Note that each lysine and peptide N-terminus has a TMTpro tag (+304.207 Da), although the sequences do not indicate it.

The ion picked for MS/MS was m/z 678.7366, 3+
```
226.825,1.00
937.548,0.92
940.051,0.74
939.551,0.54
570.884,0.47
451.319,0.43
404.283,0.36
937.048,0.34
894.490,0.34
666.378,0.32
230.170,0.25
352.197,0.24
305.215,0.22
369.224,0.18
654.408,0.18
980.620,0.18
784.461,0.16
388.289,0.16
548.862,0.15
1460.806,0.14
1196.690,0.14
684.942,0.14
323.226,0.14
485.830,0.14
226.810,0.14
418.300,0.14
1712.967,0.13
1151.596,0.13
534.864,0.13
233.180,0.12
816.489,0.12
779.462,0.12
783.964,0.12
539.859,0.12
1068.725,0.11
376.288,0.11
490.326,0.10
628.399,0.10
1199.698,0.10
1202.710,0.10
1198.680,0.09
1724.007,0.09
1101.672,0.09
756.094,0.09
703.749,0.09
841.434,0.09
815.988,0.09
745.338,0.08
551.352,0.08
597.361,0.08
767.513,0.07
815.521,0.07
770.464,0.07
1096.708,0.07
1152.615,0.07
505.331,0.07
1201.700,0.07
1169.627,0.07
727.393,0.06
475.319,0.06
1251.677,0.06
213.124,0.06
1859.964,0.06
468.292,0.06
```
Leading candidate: LRPLVGGVPNMQVPPR 99%
Modifications: only the fixed ones; Chemical formula: C85[13C]7H157N25[15N]2O22S; Calculated mass: 2033.1893 Da; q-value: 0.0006; Source protein: Prepilin-type N-terminal cleavage/methylation domain-containing protein (Bd2210, Q6ML13); Protein positions: 182-197
Peak assignments:
305.215,whole tag
352.197,y3-NH3
369.224,y3
418.300,b1
468.292,y4
490.326,b7-H2O^2
539.859,b8-H2O^2
548.862,b8^2
654.408,b10^2
727.393,y6
767.513,b4-NH3
783.964,b12^2
784.461,b12^2 M+1
841.434,y7
980.620,b7-NH3
1068.725,a8
1096.708,b8
1151.596,y11
1460.806,y14

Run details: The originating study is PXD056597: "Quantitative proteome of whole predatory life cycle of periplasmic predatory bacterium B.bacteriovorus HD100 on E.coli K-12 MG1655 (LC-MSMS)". Sample species: Bdellovibrio bacteriovorus HD100. Sample conditions: strain: HD100 and K-12 MG1655; material: cell pellet; genotype: wild type; medium: Ca/HEPES buffer. For digestion, trypsin was used. Measurements were performed with Orbitrap Fusion Lumos as the instrument.